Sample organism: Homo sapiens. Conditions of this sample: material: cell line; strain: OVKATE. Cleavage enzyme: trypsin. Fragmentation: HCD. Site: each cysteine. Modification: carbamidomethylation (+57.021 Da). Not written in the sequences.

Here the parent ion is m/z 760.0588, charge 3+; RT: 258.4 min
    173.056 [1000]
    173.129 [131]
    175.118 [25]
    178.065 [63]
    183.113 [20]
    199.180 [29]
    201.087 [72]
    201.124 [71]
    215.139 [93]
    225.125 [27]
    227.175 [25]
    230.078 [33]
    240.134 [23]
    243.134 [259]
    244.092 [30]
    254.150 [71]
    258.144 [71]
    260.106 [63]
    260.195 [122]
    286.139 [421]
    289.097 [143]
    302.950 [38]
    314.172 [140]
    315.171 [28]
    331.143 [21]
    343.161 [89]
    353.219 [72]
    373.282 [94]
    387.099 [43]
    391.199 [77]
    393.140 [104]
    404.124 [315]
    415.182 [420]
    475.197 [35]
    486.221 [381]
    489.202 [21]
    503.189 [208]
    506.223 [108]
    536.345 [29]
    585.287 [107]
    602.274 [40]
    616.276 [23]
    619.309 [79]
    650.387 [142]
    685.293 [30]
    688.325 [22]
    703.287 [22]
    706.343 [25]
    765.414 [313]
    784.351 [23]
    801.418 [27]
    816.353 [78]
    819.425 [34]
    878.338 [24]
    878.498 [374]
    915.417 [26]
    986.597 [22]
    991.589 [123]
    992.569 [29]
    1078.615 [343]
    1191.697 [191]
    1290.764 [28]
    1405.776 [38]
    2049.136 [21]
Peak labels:
ion	m/z
b1	173.056
LS-CO internal	173.129
LS-H2O internal	183.113
LL-CO internal	199.180
EA internal	201.087
LS internal	201.124
LE-CO internal	215.139
LE-H2O internal	225.125
LL internal	227.175
DN internal	230.078
LE internal	243.134
QD internal	244.092
a2	258.144
VC internal	260.106
y2	260.195
b2	286.139
CQ internal	289.097
LEA internal	314.172
AVC internal	331.143
QDV internal	343.161
y3	373.282
NYL internal	391.199
DNY internal	393.140
CQD internal	404.124
b3	415.182
b4	486.221
VCQD internal	503.189
LDNY internal	506.223
y4	536.345
b5	585.287
y5	650.387
y6	765.414
y7	878.498
y8	991.589
y9	1078.615
y10	1191.697
y11	1290.764
Sequence: [Carbamyl]-ELEAVCQDVLSLLDNYLIK (confidence 99%)
Modifications: carbamylation on the N-terminus | Chemical formula: C100H164N24O34S | Theoretical neutral mass: 2277.1563 Da | Precursor mass error: -0.7 ppm | Taxon: Homo sapiens | Observed mass: 2277.155 Da